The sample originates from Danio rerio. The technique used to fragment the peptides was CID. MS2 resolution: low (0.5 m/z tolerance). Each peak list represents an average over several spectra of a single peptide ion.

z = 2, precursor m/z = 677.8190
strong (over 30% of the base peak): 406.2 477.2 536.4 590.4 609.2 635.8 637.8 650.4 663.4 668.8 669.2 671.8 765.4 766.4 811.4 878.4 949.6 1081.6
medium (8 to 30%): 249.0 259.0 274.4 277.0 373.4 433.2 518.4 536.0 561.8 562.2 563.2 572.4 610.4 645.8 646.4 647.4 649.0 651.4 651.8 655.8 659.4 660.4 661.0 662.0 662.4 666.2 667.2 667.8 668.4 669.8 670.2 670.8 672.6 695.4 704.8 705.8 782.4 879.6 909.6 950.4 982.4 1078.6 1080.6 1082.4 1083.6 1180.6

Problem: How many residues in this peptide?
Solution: Its length is 11 residues.

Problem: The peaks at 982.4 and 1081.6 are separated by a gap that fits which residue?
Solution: The distance between the peaks is 99.2, which fits the residue mass of valine (V), 99.1.

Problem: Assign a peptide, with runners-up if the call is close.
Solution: M[+15.9949]EEALDNYVVR (very strong, 99%)

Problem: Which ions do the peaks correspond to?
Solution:
  274.4 y2
  373.4 y3
  536.4 y4
  650.4 y5
  765.4 y6
  878.4 y7
  949.6 y8
  1078.6 y9
  406.2 b3
  477.2 b4
  590.4 b5
  982.4 b8
  1081.6 b9
  1180.6 b10
  518.4 y4-H2O
  572.4 b5-H2O
  668.8 parent-H2O²⁺
  651.4 y5+i
  766.4 y6+i
  879.6 y7+i
  950.4 y8+i
  1082.4 b9+i

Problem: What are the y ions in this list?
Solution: y2, y3, y4, y5, y6, y7, y8 and y9.